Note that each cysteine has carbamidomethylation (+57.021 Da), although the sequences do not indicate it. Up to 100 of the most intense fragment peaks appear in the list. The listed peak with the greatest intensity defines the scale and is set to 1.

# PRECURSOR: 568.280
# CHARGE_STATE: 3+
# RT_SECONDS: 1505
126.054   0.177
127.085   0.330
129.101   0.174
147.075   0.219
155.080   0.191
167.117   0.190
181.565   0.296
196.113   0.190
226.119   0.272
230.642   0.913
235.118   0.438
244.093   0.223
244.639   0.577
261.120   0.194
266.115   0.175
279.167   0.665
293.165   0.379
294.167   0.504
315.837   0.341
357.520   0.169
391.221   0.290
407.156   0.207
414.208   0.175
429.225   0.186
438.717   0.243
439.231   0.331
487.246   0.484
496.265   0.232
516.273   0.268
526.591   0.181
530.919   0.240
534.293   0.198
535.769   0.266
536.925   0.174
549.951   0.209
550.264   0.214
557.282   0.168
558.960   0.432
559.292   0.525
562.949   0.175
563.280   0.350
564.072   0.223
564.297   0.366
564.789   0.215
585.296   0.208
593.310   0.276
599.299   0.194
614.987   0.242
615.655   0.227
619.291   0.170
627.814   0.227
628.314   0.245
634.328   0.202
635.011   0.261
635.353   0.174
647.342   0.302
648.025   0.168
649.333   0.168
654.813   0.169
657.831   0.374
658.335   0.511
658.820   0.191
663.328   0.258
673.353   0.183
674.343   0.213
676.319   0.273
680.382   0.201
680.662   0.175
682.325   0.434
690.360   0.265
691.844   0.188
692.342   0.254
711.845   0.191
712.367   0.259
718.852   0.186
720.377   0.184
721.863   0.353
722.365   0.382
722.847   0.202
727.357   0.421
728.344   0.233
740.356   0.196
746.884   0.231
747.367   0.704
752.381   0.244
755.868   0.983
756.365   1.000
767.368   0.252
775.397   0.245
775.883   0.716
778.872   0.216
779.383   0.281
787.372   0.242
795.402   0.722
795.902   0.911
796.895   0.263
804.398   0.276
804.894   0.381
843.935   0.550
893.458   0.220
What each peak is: 147.075 -> y1; 261.120 -> y2; 682.325 -> b6; 779.383 -> b7; 438.717 -> b8^2; 487.246 -> b9^2; 535.769 -> b10^2; 657.831 -> b12^2; 721.863 -> b13^2; 778.872 -> b14^2; 244.093 -> y2-NH3; 649.333 -> b12-NH3^2; 658.335 -> b12^2 13C; 722.365 -> b13^2 13C
Possible sequences:
* GGHHRHPPPPPFQNQ, very likely, 90%
Chemical formula: C76H107N27O19 | Cleavages seen: 8 of 14 | Source protein: Proline-rich protein 4 (PRR4, Q16378) | Position in protein: 77-91 | Protein's organism: Homo sapiens | Measured neutral mass: 1701.818 Da | Residues the ladder does not order: G1-H6, P11-F12

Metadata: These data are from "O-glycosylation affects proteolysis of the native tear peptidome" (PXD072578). The sample under study is from Homo sapiens. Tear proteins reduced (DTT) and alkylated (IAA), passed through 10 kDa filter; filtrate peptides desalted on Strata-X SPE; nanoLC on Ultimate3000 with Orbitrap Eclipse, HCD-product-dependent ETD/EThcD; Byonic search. Experimental condition: material: tear fluid; extract: endogenous peptides (10 kDa filtrate). No protease digestion was performed before the peptides were measured. Measured on Orbitrap Eclipse (HCD).